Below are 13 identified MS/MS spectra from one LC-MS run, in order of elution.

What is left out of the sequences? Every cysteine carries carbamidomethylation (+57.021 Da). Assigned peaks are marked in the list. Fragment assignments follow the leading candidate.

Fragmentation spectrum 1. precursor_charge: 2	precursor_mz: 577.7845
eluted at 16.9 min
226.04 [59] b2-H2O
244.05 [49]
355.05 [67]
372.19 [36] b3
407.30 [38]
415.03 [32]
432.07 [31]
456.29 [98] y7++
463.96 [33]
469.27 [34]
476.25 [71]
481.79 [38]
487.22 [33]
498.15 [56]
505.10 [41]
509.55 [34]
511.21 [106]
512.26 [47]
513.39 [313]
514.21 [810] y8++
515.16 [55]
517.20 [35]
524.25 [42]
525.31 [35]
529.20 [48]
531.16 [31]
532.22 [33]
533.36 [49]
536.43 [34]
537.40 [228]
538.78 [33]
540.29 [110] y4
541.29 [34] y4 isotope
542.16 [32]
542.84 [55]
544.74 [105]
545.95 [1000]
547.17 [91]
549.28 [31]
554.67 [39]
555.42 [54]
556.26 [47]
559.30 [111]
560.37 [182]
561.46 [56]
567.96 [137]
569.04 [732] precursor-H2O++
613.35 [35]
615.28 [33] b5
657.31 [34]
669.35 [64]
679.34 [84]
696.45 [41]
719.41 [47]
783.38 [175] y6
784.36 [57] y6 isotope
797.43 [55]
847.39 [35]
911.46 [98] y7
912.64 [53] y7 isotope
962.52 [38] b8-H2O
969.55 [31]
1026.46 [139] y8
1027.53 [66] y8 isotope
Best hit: KDKNEAM[Oxidation]FR
Confidence in the match: near certain
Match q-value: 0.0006
Organism: Thermaerobacillus caldiproteolyticus
Measured neutral mass: 1153.554 Da
Order not shown by the fragments: N4-E5, A6-R9

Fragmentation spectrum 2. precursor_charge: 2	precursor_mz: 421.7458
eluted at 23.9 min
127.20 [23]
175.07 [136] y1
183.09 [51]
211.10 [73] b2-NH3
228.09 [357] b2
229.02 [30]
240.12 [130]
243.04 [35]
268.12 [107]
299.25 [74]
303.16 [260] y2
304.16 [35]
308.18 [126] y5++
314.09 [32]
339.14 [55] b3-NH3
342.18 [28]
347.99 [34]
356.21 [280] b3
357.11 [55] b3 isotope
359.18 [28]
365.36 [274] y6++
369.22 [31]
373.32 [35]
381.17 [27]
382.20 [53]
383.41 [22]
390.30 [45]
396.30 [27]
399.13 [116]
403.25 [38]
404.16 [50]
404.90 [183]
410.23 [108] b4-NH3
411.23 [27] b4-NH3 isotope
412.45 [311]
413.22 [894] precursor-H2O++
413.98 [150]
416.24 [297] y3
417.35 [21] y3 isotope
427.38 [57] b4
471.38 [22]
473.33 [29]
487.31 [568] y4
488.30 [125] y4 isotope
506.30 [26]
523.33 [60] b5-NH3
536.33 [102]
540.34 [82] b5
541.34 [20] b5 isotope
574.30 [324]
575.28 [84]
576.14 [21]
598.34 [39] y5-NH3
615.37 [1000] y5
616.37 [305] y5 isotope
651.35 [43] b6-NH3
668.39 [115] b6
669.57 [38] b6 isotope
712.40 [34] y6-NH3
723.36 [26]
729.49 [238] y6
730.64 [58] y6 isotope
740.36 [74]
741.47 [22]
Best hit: INQALQR
Confidence in the match: near certain
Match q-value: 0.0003
Organism: Thermaerobacillus caldiproteolyticus
Measured neutral mass: 841.477 Da
Order not shown by the fragments: none

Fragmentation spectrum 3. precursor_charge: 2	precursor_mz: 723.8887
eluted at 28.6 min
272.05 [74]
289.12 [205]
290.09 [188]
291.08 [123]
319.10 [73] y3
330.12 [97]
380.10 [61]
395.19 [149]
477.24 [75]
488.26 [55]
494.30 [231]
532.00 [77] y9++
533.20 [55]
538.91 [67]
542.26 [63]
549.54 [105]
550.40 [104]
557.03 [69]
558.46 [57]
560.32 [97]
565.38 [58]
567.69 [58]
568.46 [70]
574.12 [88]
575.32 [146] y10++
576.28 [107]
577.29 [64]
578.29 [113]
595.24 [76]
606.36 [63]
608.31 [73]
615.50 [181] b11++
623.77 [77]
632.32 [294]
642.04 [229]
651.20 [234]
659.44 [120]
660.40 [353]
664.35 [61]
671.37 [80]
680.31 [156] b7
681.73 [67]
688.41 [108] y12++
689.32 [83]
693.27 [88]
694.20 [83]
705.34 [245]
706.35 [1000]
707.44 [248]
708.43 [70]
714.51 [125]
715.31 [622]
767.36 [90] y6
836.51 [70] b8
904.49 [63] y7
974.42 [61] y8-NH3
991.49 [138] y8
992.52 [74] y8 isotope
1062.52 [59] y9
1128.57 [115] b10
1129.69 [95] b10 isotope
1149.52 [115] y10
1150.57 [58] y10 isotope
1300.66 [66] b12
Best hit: ALISASHRYETAK
Confidence in the match: near certain
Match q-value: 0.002
Organism: Thermaerobacillus caldiproteolyticus
Measured neutral mass: 1445.763 Da
Order not shown by the fragments: Y9-E10

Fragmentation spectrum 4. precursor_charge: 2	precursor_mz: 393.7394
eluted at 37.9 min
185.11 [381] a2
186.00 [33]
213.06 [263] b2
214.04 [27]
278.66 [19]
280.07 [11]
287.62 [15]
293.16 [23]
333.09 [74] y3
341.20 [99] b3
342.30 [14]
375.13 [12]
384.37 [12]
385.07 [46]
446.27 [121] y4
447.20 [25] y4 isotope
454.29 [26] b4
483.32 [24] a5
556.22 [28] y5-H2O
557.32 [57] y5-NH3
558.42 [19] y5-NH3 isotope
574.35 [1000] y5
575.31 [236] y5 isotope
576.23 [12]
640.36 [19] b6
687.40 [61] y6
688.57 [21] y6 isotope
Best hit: VIQIGEK
Confidence in the match: near certain
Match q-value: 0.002
Organism: Thermaerobacillus caldiproteolyticus
Measured neutral mass: 785.464 Da
Order not shown by the fragments: G5-E6

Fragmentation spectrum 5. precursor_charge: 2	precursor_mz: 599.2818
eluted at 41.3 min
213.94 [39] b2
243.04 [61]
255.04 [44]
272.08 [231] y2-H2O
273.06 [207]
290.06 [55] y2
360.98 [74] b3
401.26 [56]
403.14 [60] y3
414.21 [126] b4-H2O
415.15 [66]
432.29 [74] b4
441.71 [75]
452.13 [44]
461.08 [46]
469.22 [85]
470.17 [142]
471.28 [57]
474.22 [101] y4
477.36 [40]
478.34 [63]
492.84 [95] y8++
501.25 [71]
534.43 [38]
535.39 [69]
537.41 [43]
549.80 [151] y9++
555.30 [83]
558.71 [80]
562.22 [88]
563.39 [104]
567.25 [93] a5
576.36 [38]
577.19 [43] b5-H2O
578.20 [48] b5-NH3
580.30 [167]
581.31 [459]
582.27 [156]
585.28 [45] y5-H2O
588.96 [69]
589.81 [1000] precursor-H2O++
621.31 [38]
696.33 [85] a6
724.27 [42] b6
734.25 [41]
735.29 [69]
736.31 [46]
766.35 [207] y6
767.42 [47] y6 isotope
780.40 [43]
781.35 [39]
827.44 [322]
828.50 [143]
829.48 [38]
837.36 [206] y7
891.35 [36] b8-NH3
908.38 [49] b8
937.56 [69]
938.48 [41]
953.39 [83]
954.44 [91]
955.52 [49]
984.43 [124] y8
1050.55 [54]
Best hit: VNM[Oxidation]AYEAIDR
Confidence in the match: near certain
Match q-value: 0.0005
Organism: Thermaerobacillus caldiproteolyticus
Measured neutral mass: 1196.549 Da
Order not shown by the fragments: Y5-E6, D9-R10

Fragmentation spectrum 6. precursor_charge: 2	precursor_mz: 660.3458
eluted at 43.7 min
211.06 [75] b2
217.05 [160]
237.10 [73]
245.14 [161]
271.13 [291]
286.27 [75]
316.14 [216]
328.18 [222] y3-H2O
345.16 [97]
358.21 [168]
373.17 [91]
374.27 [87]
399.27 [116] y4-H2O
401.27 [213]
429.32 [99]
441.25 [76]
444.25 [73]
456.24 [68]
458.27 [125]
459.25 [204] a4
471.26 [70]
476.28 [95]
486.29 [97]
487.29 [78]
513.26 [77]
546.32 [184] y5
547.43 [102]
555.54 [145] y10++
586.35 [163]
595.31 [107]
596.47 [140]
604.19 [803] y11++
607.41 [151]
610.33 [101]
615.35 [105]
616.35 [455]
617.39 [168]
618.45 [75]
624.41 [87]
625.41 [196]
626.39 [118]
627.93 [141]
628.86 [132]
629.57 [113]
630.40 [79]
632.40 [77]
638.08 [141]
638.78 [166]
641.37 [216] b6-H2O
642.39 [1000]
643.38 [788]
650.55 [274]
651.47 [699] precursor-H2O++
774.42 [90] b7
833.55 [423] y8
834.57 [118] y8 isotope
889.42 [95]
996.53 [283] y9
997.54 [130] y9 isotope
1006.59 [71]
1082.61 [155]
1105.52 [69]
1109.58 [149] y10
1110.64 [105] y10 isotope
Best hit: LPLYGDDEAAKK
Confidence in the match: very likely
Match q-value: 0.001
Organism: Thermaerobacillus caldiproteolyticus
Measured neutral mass: 1318.677 Da
Order not shown by the fragments: G5-D7, E8-K12

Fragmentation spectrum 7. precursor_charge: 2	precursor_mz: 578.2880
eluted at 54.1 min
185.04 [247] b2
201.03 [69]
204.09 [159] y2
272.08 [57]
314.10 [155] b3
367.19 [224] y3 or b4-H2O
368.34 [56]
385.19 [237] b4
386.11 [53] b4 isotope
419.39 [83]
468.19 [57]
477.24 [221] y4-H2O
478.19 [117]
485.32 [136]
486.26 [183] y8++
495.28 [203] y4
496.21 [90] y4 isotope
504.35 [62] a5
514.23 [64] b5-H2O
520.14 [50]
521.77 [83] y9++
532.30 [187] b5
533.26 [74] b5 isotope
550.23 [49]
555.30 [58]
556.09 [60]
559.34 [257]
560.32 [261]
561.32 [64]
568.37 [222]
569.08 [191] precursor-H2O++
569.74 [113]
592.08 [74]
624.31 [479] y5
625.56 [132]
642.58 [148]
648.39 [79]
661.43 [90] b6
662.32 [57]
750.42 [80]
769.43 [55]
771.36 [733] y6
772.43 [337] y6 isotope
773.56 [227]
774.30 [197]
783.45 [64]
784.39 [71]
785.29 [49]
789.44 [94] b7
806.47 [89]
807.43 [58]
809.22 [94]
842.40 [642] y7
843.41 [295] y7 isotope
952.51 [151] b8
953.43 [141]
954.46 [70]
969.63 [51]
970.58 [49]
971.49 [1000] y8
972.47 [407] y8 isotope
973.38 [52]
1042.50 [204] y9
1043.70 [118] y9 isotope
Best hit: IAEAFEQYGK
Confidence in the match: near certain
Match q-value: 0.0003
Organism: Thermaerobacillus caldiproteolyticus
Measured neutral mass: 1154.561 Da
Order not shown by the fragments: G9-K10

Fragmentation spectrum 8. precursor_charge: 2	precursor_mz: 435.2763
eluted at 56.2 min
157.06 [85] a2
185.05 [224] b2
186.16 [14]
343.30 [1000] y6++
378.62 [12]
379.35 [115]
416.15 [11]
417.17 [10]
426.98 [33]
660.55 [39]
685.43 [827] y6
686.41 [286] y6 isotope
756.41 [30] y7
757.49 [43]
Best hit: IAPNITIK
Confidence in the match: very likely
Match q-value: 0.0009
Organism: Thermaerobacillus caldiproteolyticus
Measured neutral mass: 868.538 Da
Order not shown by the fragments: P3-K8

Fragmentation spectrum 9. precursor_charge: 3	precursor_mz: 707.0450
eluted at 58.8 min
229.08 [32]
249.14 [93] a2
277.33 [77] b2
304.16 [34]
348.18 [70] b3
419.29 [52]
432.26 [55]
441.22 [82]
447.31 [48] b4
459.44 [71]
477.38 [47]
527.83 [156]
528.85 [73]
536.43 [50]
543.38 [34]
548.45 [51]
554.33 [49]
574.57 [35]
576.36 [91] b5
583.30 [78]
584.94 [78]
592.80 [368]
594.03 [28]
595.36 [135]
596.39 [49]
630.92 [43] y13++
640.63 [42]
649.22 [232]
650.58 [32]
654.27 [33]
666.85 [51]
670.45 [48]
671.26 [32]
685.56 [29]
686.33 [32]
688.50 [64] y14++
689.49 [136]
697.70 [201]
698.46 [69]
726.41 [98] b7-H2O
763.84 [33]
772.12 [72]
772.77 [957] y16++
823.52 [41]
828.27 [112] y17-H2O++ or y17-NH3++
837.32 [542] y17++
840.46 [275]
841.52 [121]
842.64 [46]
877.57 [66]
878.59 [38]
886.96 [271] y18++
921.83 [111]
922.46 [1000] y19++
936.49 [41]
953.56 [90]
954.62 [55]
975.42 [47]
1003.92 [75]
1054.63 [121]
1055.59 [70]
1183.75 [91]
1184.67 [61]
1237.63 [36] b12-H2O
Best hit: IYAVEPADSPVLSGGKPGPHK
Confidence in the match: very likely
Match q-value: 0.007
Organism: Thermaerobacillus caldiproteolyticus
Measured neutral mass: 2118.113 Da
Order not shown by the fragments: I1-Y2, P6-A7, S9-K21

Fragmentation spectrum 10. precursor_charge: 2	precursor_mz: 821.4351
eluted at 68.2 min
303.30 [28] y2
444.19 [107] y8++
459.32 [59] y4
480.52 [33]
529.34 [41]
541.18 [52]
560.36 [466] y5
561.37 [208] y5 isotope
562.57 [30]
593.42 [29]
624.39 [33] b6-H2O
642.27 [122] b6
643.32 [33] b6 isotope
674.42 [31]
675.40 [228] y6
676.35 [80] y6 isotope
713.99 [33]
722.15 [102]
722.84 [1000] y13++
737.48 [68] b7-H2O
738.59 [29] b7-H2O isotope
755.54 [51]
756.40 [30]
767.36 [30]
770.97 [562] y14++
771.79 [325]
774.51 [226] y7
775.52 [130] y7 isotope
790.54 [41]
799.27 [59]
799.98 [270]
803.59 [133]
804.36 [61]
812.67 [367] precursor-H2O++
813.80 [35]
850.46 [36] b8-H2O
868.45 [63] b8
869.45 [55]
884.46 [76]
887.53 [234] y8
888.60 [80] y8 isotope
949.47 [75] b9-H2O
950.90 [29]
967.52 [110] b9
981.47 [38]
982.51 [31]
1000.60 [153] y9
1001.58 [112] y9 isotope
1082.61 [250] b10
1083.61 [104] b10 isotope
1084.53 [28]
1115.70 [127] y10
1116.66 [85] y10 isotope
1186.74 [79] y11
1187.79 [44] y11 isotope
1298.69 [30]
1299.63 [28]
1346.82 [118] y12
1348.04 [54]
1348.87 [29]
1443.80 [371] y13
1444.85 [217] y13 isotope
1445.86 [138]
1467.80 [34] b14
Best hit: TPPCADLLVDTGVKR
Confidence in the match: near certain
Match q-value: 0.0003
Organism: Thermaerobacillus caldiproteolyticus
Measured neutral mass: 1640.856 Da
Order not shown by the fragments: G12-V13

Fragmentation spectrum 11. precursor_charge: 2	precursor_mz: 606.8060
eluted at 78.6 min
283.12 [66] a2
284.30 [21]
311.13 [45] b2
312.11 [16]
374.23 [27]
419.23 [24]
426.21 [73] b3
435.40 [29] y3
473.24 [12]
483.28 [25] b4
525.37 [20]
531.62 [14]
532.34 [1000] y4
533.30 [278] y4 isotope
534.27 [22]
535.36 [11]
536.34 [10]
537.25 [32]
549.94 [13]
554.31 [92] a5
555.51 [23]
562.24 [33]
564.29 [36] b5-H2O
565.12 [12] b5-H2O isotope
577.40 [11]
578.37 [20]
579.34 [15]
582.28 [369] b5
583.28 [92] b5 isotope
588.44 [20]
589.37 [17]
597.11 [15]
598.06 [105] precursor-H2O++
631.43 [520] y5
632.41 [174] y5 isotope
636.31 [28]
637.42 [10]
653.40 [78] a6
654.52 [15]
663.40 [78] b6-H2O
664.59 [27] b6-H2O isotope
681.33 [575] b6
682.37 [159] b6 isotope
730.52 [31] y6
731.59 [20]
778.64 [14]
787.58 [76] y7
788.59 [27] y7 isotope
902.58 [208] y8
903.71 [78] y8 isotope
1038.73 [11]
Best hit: YFDGVVPPYR
Confidence in the match: near certain
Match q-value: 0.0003
Organism: Thermaerobacillus caldiproteolyticus
Measured neutral mass: 1211.597 Da
Order not shown by the fragments: Y1-F2, P8-R10

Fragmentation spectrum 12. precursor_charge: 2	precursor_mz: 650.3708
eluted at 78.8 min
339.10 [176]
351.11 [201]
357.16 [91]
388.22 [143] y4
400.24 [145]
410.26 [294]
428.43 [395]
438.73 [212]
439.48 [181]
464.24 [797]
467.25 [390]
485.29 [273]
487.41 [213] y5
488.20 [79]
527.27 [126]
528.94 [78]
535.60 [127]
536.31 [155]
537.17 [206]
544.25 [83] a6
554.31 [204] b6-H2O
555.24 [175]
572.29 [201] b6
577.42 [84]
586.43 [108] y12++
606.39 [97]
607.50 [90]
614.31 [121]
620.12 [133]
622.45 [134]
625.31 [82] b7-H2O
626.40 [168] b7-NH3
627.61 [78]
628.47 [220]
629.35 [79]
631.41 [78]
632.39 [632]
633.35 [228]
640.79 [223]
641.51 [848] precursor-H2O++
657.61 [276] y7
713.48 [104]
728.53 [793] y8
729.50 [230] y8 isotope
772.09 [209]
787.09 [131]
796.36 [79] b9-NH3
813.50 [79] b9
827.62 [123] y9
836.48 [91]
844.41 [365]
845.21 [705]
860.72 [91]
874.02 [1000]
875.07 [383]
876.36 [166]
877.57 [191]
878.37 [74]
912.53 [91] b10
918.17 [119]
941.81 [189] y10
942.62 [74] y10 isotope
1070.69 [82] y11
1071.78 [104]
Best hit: AGTENVAGIVGLAK
Confidence in the match: very likely
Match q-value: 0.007
Organism: Thermaerobacillus caldiproteolyticus
Measured neutral mass: 1298.727 Da
Order not shown by the fragments: A1-G2, G8-I9, G11-K14

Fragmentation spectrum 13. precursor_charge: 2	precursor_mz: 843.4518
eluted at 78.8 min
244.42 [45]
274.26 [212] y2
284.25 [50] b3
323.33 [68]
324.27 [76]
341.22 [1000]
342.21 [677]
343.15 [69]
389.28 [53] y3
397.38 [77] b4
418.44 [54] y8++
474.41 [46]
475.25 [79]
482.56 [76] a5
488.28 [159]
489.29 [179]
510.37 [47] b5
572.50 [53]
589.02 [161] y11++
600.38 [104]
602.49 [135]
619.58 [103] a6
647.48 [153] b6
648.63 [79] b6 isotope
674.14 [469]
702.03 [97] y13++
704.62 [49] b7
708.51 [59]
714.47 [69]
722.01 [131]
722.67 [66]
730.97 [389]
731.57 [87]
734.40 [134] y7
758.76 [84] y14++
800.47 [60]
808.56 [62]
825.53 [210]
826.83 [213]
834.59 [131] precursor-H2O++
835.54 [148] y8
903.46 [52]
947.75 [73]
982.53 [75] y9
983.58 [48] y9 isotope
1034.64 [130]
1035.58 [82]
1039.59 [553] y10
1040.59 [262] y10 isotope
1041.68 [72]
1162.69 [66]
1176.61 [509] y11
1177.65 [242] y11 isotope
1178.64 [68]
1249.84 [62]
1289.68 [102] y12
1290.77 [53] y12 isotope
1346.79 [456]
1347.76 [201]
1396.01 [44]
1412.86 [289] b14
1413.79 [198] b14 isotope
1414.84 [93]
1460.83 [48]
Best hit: AVLLLHGFTGNSSDVR
Confidence in the match: near certain
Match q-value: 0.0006
Organism: Thermaerobacillus caldiproteolyticus
Measured neutral mass: 1684.889 Da
Order not shown by the fragments: A1-V2, G10-S13, V15-R16

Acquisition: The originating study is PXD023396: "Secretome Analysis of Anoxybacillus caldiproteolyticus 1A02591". Sampled organism(s): Thermaerobacillus caldiproteolyticus. Conditions of this sample: strain: 1A02591; material: culture supernatant (secretome); medium: casein medium (0.3% casein, 0.2% yeast extract, artificial seawater, pH 7.5); time: 12 h growth at 55°C; extract: TCA/acetone precipitated proteins, trypsin digest; genome: JAEILW000000000. Proteolytic enzyme: trypsin. For these measurements the instrument was LTQ Orbitrap Elite and fragmentation was done by CID. Expect fragment mass errors of up to 0.5 m/z.